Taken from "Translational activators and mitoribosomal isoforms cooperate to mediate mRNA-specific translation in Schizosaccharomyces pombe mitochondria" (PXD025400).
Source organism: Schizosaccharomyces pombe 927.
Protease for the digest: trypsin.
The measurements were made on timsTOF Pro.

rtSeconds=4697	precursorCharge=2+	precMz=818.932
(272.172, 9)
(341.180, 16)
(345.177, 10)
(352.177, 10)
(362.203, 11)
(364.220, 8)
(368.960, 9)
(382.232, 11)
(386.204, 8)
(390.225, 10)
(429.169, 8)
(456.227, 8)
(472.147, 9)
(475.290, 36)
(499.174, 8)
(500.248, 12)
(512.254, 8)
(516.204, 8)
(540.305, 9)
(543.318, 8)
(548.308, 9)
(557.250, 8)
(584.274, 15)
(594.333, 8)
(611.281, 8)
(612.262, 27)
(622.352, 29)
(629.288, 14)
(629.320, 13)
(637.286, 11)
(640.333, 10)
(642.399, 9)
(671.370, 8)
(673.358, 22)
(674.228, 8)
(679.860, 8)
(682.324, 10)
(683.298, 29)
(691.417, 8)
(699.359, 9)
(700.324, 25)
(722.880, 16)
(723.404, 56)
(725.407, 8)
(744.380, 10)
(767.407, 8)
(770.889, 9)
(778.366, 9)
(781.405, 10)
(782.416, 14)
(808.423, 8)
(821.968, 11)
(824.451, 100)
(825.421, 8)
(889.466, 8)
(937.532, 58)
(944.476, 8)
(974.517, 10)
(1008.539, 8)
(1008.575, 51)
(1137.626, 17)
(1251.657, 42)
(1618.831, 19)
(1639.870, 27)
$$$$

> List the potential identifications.
* LSNANEALTTFLQSK, probability 99%

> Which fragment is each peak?
824.451 = y7, 937.532 = y8, 723.404 = y6, 1008.575 = y9, 1251.657 = y11, 475.290 = y4, 683.298 = b7-NH3, 622.352 = y5, 612.262 = b6-NH3, 700.324 = b7, 1137.626 = y10, 629.288 = b6, 500.248 = b5, 362.203 = y3, 682.324 = b7-H2O, 345.177 = y3-NH3, 429.169 = int. NANE, 611.281 = b6-H2O, 386.204 = b4